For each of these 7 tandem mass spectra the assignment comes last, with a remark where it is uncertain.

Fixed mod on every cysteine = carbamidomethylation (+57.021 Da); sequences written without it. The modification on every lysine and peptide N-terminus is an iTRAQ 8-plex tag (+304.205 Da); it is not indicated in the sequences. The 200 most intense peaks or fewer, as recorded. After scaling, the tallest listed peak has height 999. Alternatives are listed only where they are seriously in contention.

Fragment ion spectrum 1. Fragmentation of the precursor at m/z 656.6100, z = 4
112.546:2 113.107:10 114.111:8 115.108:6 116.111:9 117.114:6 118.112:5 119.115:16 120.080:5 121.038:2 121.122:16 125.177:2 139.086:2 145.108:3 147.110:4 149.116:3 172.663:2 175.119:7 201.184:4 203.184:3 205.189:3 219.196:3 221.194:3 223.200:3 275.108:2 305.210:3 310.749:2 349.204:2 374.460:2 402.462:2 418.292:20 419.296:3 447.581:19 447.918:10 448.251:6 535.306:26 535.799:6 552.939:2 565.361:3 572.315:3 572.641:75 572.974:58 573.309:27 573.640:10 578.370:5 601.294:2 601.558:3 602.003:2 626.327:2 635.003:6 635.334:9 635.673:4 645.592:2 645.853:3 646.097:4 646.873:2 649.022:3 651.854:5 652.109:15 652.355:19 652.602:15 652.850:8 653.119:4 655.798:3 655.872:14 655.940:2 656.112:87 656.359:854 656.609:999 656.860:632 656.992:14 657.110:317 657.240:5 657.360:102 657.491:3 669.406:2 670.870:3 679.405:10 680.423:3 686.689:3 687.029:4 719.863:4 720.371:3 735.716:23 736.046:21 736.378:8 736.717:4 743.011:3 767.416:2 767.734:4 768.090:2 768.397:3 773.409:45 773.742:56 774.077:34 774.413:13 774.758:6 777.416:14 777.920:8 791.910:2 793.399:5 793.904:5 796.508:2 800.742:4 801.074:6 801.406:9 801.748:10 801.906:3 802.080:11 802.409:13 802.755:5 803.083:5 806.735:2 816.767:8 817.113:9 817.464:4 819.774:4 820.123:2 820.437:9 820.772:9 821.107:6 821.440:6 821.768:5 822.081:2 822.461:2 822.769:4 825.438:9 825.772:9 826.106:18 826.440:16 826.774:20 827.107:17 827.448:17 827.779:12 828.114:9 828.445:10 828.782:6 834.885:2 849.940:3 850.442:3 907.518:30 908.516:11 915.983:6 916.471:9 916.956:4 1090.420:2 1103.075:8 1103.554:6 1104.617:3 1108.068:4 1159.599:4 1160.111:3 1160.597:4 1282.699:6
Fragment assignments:
mz,ion
175.12,y1 +R
535.31,y7++
670.87,y9++ +RD
447.58,y9+++
572.64,y12+++ +LFD
915.98,y13++ +D
686.69,y15+++ +NL
1103.08,y16++ +F
735.72,y16+++
418.29,b1 +I
565.36,b2 +F
679.41,b3 +N
907.52,b5 +LD
1282.70,b8 +LFD
777.42,b10++ +RD
816.77,b16+++
719.86,y10-NH3++
793.40,y11-NH3++
849.94,y12-NH3++
651.85,prec-H2O++++
652.11,prec-NH3++++
656.36,prec++++
305.21,intact tag
113.11,reporter ion
114.11,reporter ion
115.11,reporter ion
116.11,reporter ion
117.11,reporter ion
118.11,reporter ion
119.12,reporter ion
121.12,reporter ion
419.30,b1 iso1
447.92,y9+++ iso1
448.25,y9+++ iso2
572.97,y12+++ iso1
573.31,y12+++ iso2
573.64,y12+++ iso3
652.36,prec-NH3++++ iso1
652.60,prec-NH3++++ iso2
652.85,prec-NH3++++ iso3
656.61,prec++++ iso1
656.86,prec++++ iso2
657.11,prec++++ iso3
687.03,y15+++ iso1
720.37,y10-NH3++ iso1
736.05,y16+++ iso1
736.38,y16+++ iso2
736.72,y16+++ iso3
777.92,b10++ iso1
793.90,y11-NH3++ iso1
850.44,y12-NH3++ iso1
908.52,b5 iso1
Candidate sequences: {"IFNLDLFDRDGNKYGAR at M+1": "98%"}
Monoisotopic mass: 2621.4175 Da
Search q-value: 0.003
Organism: Phaeodactylum tricornutum

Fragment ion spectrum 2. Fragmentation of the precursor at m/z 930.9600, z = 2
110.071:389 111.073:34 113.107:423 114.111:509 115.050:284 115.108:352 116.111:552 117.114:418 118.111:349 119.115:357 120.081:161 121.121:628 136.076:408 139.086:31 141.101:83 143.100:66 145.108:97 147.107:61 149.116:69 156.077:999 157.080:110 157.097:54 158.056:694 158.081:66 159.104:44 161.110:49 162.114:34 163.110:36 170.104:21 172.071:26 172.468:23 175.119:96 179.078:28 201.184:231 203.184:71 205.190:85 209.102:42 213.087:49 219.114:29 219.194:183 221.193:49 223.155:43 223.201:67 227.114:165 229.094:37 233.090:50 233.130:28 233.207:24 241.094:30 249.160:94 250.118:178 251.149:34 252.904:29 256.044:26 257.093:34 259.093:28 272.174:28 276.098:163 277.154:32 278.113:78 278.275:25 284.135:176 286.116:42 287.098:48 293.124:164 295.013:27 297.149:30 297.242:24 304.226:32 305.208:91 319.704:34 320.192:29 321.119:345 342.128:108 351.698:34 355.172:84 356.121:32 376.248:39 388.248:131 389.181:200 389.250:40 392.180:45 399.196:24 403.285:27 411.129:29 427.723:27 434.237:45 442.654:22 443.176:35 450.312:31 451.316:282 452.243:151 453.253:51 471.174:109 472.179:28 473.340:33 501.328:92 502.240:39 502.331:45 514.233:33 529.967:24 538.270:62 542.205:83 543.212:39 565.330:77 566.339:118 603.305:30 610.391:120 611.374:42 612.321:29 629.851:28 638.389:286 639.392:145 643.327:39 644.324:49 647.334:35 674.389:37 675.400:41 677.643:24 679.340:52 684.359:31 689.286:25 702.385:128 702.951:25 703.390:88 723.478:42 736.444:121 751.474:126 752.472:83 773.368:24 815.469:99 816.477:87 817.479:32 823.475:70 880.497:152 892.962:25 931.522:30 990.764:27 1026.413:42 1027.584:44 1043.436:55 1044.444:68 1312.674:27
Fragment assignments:
mz,ion
156.08,y1 +H
227.11,y2 +A
284.14,y3 +G
355.17,y4 +A
502.24,y5 +F
1043.44,y10
452.24,b1 +M[Oxidation]
565.33,b2 +L
702.39,b3 +H
815.47,b4 +I
643.33,b8++
209.10,y2-H2O
638.39,b3-CH4SO
751.47,b4-CH4SO
674.39,a3
342.13,int. PDE
471.17,int. PDEE
542.21,int. PDEEA
110.07,immonium H
113.11,reporter ion
114.11,reporter ion
115.11,reporter ion
116.11,reporter ion
117.11,reporter ion
118.11,reporter ion
119.12,reporter ion
121.12,reporter ion
111.07,immonium H iso1
157.08,y1 iso1
472.18,int. PDEE iso1
543.21,int. PDEEA iso1
639.39,b3-CH4SO iso1
703.39,b3 iso1
752.47,b4-CH4SO iso1
816.48,b4 iso1
817.48,b4 iso2
1044.44,y10 iso1
Candidate sequences: {"M[Oxidation]LHIPDEEAFAGAH at M+3": "99%"}
Monoisotopic mass: 1856.9034 Da
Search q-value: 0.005
Organism: Phaeodactylum tricornutum

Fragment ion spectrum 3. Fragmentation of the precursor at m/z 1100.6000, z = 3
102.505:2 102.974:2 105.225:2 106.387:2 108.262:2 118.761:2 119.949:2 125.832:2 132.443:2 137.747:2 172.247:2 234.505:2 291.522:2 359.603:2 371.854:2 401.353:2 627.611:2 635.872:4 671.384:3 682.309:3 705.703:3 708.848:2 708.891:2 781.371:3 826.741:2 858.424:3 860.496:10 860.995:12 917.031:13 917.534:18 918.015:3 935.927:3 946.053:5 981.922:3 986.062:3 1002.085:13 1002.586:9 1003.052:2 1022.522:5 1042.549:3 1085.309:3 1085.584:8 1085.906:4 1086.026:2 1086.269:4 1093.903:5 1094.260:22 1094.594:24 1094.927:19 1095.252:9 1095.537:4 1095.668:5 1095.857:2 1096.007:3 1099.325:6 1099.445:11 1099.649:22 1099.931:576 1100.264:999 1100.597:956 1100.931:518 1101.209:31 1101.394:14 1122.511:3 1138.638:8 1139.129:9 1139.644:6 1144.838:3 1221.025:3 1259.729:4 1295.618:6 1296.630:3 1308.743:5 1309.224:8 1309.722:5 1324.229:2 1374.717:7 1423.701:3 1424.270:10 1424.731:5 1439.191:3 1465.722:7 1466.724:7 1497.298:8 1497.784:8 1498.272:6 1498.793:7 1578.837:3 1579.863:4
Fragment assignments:
mz,ion
682.31,y6
781.37,y7 +V
1022.52,y9 +QL
1295.62,y12 +GTD
1465.72,y14 +GL
1578.84,y15 +L
858.42,y16++ +H
860.50,b13++
917.03,b14++ +L
1002.09,b16++ +GL
1138.64,b19++ +GTD
1308.74,b22++ +QLV
1093.90,prec-H2O+++
1094.26,prec-NH3+++
1099.93,prec+++
861.00,b13++ iso1
917.53,b14++ iso1
1002.59,b16++ iso1
1094.59,prec-NH3+++ iso1
1094.93,prec-NH3+++ iso2
1095.25,prec-NH3+++ iso3
1100.26,prec+++ iso1
1100.60,prec+++ iso2
1100.93,prec+++ iso3
1296.63,y12 iso1
1466.72,y14 iso1
Candidate sequences: {"FVTYALTAVALQHLGLGTDQLVGTYGER at M+2": "50%"}

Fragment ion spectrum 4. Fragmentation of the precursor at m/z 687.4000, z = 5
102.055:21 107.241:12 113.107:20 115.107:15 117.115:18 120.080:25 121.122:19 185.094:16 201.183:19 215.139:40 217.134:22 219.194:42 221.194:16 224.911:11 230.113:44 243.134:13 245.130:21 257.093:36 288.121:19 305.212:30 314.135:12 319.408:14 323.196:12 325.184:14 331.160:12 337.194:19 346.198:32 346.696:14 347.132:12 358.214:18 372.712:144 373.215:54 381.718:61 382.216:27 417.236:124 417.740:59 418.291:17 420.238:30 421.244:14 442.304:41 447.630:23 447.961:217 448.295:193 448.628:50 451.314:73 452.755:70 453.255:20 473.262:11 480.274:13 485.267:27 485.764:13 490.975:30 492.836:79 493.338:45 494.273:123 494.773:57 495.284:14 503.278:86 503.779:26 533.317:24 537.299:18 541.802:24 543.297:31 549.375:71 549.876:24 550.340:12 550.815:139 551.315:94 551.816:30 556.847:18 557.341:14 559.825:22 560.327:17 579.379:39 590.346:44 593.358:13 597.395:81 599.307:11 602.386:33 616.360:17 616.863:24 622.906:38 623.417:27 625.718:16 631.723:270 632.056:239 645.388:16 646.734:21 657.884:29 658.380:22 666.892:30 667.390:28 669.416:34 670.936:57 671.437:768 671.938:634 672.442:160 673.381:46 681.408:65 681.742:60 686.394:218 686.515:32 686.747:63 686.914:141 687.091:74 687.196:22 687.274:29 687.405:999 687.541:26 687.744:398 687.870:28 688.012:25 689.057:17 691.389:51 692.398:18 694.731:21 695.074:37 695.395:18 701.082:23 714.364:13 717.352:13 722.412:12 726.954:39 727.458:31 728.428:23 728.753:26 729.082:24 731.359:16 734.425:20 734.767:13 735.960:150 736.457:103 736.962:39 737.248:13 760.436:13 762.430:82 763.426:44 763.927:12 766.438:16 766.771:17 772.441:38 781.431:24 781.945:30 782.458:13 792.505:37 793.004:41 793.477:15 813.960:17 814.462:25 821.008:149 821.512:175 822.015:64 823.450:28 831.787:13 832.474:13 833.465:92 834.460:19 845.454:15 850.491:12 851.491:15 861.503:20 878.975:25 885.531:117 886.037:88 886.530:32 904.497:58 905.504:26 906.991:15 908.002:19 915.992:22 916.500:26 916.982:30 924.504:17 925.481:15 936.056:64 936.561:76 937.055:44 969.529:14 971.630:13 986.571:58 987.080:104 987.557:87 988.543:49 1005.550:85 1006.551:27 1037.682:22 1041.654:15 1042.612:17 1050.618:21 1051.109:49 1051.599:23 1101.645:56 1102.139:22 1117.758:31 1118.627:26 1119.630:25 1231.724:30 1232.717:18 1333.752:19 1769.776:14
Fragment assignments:
mz,ion
451.31,y1 +K
442.30,y2++ +K
492.84,y3++ +T
549.38,y4++ +L
622.91,y5++ +F
671.44,y6++ +P
447.96,y6+++
735.96,y7++ +Q[Deamidated]
490.98,y7+++
792.51,y8++ +L
821.01,y9++ +G
885.53,y10++ +E
936.06,y11++ +T
986.57,y12++ +T
1050.62,y13++ +Q
734.43,y14+++ +T
420.24,b1 +D
533.32,b2 +I
590.35,b3 +G
691.39,b4 +T
762.43,b5 +A
833.47,b6 +A
904.50,b7 +A
1005.55,b8 +T
1118.63,b9 +I
1231.72,b10 +L
726.95,y7-H2O++
673.38,b4-H2O
687.20,prec^5
215.14,int. TI
217.13,int. PF-CO
230.11,int. TQ
243.13,int. LQ[Deamidated]
245.13,int. PF
331.16,int. TQT
358.21,int. PFL
102.06,immonium E
305.21,intact tag
113.11,reporter ion
115.11,reporter ion
117.12,reporter ion
121.12,reporter ion
421.24,b1 iso1
448.30,y6+++ iso1
448.63,y6+++ iso2
493.34,y3++ iso1
549.88,y4++ iso1
671.94,y6++ iso1
672.44,y6++ iso2
692.40,b4 iso1
727.46,y7-H2O++ iso1
736.46,y7++ iso1
736.96,y7++ iso2
793.00,y8++ iso1
821.51,y9++ iso1
822.02,y9++ iso2
886.04,y10++ iso1
905.50,b7 iso1
936.56,y11++ iso1
937.06,y11++ iso2
987.08,y12++ iso1
1006.55,b8 iso1
1119.63,b9 iso1
1232.72,b10 iso1
Candidate sequences: {"DIGTAAATILTQTTEGLQ[Deamidated]PFLTKK at M+1": "90%"}
Monoisotopic mass: 3430.9691 Da
Organism: Phaeodactylum tricornutum

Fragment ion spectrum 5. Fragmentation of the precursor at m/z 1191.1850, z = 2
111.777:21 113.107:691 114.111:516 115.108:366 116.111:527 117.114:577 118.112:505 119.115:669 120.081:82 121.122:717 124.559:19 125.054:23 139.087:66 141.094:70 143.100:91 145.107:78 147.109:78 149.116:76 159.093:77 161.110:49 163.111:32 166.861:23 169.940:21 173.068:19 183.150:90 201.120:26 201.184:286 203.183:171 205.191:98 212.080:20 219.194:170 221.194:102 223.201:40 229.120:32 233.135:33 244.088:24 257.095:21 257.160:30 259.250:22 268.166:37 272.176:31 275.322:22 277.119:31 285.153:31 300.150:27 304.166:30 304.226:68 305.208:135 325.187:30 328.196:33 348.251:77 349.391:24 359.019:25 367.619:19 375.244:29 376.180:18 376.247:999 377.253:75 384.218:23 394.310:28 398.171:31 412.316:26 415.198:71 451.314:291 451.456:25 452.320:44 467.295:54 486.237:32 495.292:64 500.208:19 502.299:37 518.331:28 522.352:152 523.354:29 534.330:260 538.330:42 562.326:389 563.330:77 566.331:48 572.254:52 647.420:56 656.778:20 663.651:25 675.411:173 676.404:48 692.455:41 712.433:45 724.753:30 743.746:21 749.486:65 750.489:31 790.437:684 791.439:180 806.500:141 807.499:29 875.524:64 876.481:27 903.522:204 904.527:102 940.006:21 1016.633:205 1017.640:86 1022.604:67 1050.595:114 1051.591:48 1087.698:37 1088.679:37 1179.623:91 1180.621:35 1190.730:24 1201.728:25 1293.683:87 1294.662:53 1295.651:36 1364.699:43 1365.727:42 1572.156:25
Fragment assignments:
mz,ion
451.31,y1 +K
522.35,y2 +A
692.46,y4 +GL
749.49,y5 +G
806.50,y6 +G
1016.63,y8 +PI
1087.70,y9 +A
1201.73,y10 +N
376.25,b1 +A
562.33,b2 +W
675.41,b3 +I
790.44,b4 +D
903.52,b5 +L
1050.60,b6 +F
1179.62,b7 +E
1293.68,b8 +N
1364.70,b9 +A
348.25,a1
534.33,a2
647.42,a3
875.52,a5
268.17,int. PIG
277.12,int. FE
285.15,int. IGGG
325.19,int. PIGG
415.20,int. WID
495.29,int. PIGGGL
159.09,immonium W
113.11,reporter ion
114.11,reporter ion
115.11,reporter ion
116.11,reporter ion
117.11,reporter ion
118.11,reporter ion
119.12,reporter ion
121.12,reporter ion
377.25,b1 iso1
452.32,y1 iso1
523.35,y2 iso1
563.33,b2 iso1
750.49,y5 iso1
791.44,b4 iso1
807.50,y6 iso1
904.53,b5 iso1
1017.64,y8 iso1
1051.59,b6 iso1
1180.62,b7 iso1
Candidate sequences: {"AWIDLFENAPIGGGLAK at M+1": "99%"}
Monoisotopic mass: 2379.3412 Da
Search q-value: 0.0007
Organism: Phaeodactylum tricornutum

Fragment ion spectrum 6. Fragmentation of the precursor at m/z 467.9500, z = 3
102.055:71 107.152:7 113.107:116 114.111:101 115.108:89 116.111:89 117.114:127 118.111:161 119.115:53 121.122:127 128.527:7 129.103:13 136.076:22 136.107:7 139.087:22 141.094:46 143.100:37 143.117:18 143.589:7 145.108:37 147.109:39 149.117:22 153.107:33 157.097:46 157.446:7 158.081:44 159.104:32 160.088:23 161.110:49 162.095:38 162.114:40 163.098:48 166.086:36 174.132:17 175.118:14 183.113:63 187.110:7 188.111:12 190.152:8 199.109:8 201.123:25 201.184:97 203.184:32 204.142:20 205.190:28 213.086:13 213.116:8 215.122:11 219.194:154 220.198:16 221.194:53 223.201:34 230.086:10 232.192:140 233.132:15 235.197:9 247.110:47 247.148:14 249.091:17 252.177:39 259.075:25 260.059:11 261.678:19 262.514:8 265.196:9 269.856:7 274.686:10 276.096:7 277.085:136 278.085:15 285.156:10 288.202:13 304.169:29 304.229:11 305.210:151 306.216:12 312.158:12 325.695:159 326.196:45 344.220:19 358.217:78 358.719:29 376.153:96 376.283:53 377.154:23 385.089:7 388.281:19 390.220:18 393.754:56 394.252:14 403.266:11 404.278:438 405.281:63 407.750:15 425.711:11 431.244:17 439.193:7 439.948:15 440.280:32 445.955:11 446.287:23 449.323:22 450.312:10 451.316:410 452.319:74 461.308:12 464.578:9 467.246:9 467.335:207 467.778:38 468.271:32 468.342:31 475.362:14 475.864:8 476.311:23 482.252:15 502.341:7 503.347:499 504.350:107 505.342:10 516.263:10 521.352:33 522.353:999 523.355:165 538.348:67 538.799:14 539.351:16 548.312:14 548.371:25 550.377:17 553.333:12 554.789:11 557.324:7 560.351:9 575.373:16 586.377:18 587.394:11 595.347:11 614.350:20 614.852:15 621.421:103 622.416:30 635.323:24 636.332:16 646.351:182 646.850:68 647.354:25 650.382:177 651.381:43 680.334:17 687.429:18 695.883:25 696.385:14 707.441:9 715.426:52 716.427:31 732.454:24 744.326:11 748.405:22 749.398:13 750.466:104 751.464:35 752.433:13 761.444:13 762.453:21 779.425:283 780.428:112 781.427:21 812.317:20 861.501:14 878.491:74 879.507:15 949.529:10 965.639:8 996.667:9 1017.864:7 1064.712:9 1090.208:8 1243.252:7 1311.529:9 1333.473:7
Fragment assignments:
mz,ion
451.32,y1 +K
522.35,y2 +A
261.68,y2++
621.42,y3 +V
750.47,y4 +E
404.28,b1 +V
503.35,b2 +V
650.38,b3 +M[Oxidation]
779.43,b4 +E
878.49,b5 +V
949.53,b6 +A
732.45,y4-H2O
715.43,b4-CH4SO
376.28,a1
445.96,prec-CH4SO+++
247.11,int. VM[Oxidation]
249.09,int. M[Oxidation]E-CO
259.08,int. M[Oxidation]E-H2O
277.09,int. M[Oxidation]E
376.15,int. VM[Oxidation]E
102.06,immonium E
305.21,intact tag
113.11,reporter ion
114.11,reporter ion
115.11,reporter ion
116.11,reporter ion
117.11,reporter ion
118.11,reporter ion
119.12,reporter ion
121.12,reporter ion
306.22,intact tag iso1
377.15,int. VM[Oxidation]E iso1
405.28,b1 iso1
446.29,prec-CH4SO+++ iso1
452.32,y1 iso1
504.35,b2 iso1
523.36,y2 iso1
651.38,b3 iso1
716.43,b4-CH4SO iso1
751.46,y4 iso1
780.43,b4 iso1
781.43,b4 iso2
Candidate sequences: {"VVM[Oxidation]EVAK at M+2": "99%"}
Monoisotopic mass: 1398.8366 Da
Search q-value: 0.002
Organism: Phaeodactylum tricornutum

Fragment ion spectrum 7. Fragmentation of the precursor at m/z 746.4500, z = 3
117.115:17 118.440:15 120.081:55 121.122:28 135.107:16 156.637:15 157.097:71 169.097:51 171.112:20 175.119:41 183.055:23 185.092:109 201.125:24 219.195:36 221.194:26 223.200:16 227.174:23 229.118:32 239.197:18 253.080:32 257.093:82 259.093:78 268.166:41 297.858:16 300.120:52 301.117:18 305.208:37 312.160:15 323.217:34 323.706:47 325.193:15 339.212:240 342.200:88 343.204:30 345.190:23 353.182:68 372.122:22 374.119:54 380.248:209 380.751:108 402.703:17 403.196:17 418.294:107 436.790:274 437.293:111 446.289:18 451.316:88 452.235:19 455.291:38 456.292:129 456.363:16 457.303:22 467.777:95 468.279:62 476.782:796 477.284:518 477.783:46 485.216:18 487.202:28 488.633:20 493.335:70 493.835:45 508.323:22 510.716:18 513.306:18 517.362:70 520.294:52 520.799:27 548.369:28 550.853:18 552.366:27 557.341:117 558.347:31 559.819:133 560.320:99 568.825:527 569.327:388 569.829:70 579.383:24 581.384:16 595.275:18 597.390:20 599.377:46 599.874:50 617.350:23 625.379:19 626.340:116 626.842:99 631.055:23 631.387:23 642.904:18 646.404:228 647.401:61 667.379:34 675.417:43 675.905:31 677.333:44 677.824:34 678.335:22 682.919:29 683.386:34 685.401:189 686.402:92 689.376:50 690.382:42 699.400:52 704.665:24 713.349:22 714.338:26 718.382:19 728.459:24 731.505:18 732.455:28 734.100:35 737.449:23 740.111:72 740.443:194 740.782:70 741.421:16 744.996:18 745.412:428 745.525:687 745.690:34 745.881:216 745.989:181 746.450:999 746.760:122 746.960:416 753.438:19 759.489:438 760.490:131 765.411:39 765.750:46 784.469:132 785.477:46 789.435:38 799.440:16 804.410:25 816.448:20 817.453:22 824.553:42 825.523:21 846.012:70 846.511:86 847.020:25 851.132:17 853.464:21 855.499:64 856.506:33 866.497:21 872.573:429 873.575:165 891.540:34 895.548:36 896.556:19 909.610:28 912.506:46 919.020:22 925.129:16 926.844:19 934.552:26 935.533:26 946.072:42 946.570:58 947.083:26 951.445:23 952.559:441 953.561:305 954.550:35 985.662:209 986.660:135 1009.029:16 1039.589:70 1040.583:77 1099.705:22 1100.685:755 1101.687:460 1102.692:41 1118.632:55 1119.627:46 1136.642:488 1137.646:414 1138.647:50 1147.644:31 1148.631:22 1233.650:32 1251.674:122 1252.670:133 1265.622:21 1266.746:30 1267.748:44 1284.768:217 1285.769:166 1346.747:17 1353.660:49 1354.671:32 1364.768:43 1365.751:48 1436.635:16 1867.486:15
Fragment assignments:
mz,ion
175.12,y1 +R
456.29,y4 +PAL
557.34,y5 +T
685.40,y6 +Q
784.47,y7 +V
855.50,y8 +A
952.56,y9 +P
476.78,y9++
1039.59,y10 +S
520.29,y10++
1136.64,y11 +P
568.83,y11++
1251.67,y12 +N[Deamidated]
626.34,y12++
1364.77,y13 +L
418.29,b1 +L
517.36,b2 +V
646.40,b3 +E
759.49,b4 +L
872.57,b5 +L
985.66,b6 +L
1100.69,b7 +N[Deamidated]
1284.77,b9 +PS
667.38,y6-H2O
934.55,y9-H2O
935.53,y9-NH3
467.78,y9-H2O++
1118.63,y11-H2O
559.82,y11-H2O++
1233.65,y12-H2O
1346.75,y13-H2O
1266.75,b9-H2O
1267.75,b9-NH3
740.11,prec-H2O+++
740.44,prec-NH3+++
157.10,int. PS-CO
169.10,int. PA
171.11,int. AV
185.09,int. PS
201.13,int. VE-CO
227.17,int. LL
229.12,int. VE
268.17,int. PAV
300.12,int. N[Deamidated]PS
342.20,int. VEL
353.18,int. PSPA
117.12,reporter ion
121.12,reporter ion
343.20,int. VEL iso1
468.28,y9-H2O++ iso1
477.28,y9++ iso1
477.78,y9++ iso2
520.80,y10++ iso1
558.35,y5 iso1
560.32,y11-H2O++ iso1
569.33,y11++ iso1
569.83,y11++ iso2
626.84,y12++ iso1
686.40,y6 iso1
740.78,prec-NH3+++ iso1
760.49,b4 iso1
785.48,y7 iso1
856.51,y8 iso1
873.58,b5 iso1
953.56,y9 iso1
986.66,b6 iso1
1101.69,b7 iso1
1102.69,b7 iso2
1119.63,y11-H2O iso1
1137.65,y11 iso1
1138.65,y11 iso2
1252.67,y12 iso1
1285.77,b9 iso1
Candidate sequences: {"LVELLLN[Deamidated]PSPAVQTPALR at M+1": "90%"}
Monoisotopic mass: 2235.3145 Da
Organism: Phaeodactylum tricornutum

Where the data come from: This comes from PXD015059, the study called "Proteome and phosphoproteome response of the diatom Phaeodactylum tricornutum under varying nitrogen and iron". The analysed material came from Phaeodactylum tricornutum. Protease used: trypsin. The measurements were made on LTQ Orbitrap Velos.